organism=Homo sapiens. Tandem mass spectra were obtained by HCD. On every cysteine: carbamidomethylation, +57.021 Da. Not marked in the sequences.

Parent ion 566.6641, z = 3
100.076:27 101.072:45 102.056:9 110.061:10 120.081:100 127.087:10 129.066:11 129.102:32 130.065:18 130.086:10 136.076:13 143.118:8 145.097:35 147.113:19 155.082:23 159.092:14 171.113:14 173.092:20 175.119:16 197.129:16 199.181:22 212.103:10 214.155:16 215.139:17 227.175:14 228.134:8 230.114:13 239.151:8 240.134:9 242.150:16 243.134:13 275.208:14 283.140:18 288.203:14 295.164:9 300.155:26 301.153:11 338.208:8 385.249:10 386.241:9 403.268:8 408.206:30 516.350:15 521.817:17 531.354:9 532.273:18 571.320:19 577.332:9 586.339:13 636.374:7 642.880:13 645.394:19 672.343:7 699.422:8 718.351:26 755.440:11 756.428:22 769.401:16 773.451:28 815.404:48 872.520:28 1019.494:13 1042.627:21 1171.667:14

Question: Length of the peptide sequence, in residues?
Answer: 15 residues long.

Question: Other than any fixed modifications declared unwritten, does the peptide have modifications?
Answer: Negative.

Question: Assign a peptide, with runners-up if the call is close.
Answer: ATQLLEGLVQELQKK
Reliability: firm

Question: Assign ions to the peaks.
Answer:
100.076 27 unassigned
101.072 45 imm Q
102.056 9 imm E
110.061 10 unassigned
120.081 100 unassigned
127.087 10 unassigned
129.066 11 unassigned
129.102 32 y1-H2O
130.065 18 unassigned
130.086 10 y1-NH3
136.076 13 unassigned
143.118 8 unassigned
145.097 35 a2
147.113 19 y1
155.082 23 b2-H2O
159.092 14 unassigned
171.113 14 unassigned
173.092 20 b2
175.119 16 unassigned
197.129 16 unassigned
199.181 22 unassigned
212.103 10 unassigned
214.155 16 unassigned
215.139 17 unassigned
227.175 14 unassigned
228.134 8 unassigned
230.114 13 unassigned
239.151 8 unassigned
240.134 9 unassigned
242.150 16 unassigned
243.134 13 unassigned
275.208 14 y2
283.140 18 b3-H2O
288.203 14 unassigned
295.164 9 unassigned
300.155 26 int. LEG
301.153 11 b3
338.208 8 unassigned
385.249 10 unassigned
386.241 9 y3-NH3
403.268 8 y3
408.206 30 unassigned
516.350 15 y4
521.817 17 y9++
531.354 9 unassigned
532.273 18 unassigned
571.320 19 unassigned
577.332 9 y10-H2O++
586.339 13 y10++
636.374 7 unassigned
642.880 13 y11++
645.394 19 y5
672.343 7 unassigned
699.422 8 y12++
718.351 26 unassigned
755.440 11 y6-H2O
756.428 22 y6-NH3
769.401 16 unassigned
773.451 28 y6
815.404 48 unassigned
872.520 28 y7
1019.494 13 unassigned
1042.627 21 y9
1171.667 14 y10

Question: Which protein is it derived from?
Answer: Signal transducer and activator of transcription 5A (STAT5A, P42229), residues 57 to 71; the same sequence is also encoded elsewhere (other genes: 1).

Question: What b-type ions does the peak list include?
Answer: b2 and b3.

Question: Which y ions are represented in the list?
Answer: y1, y2, y3, y4, y5, y6, y7, y9, y10, y11 and y12.